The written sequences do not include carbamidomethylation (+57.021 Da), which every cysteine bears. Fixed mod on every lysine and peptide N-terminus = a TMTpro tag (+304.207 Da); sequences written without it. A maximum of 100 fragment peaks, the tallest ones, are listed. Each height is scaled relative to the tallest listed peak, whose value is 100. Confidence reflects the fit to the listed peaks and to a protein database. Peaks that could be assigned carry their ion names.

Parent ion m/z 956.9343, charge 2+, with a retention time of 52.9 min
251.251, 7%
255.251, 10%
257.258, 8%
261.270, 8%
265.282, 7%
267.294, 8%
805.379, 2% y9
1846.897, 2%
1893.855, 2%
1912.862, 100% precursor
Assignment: EGDCGLGDSGSPGTSGR
Posterior probability: 0.60
Neutral mass: 1911.854 Da

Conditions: Source species: Cricetulus griseus. Sample details: run type: fraction series; strain: CHO-K1 GS; material: cells; extract: tryptic peptides, high pH reversed-phase fraction; fraction: fraction 1. Protein digestion was performed with trypsin. Spectra were acquired on timsTOF Pro.